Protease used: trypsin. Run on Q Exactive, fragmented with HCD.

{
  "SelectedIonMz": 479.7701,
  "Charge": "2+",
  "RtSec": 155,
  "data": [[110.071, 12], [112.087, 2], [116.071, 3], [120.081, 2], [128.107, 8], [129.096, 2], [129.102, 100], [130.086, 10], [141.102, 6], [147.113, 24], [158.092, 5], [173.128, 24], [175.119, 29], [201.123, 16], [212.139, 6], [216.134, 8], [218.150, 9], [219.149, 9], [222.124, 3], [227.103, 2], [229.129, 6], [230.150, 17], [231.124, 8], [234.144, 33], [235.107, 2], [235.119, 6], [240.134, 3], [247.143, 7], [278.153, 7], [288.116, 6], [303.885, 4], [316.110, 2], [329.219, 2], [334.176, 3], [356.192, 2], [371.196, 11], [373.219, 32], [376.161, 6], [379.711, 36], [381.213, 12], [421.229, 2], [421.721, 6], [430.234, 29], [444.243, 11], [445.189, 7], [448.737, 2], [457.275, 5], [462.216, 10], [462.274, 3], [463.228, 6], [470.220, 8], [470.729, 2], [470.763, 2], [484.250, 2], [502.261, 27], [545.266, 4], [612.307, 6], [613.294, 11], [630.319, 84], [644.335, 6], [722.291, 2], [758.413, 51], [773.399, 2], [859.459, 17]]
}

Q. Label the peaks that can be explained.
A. 112.087: immonium R-NH3 | 158.092: y1-NH3 | 173.128: a2 | 175.119: y1 | 201.123: b2 | 212.139: int. TK-H2O | 227.103: int. EP | 230.150: int. TK | 329.219: b3 | 356.192: y3-NH3 | 371.196: y6-NH3++ | 373.219: y3 | 379.711: y6++ | 421.229: y7-H2O++ | 421.721: y7-NH3++ | 430.234: y7++ | 457.275: b4 | 470.763: precursor-H2O++ | 484.250: y4-H2O | 502.261: y4 | 612.307: y5-H2O | 613.294: y5-NH3 | 630.319: y5 | 758.413: y6 | 859.459: y7

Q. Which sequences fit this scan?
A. VTKQEPTR
P(correct): 99%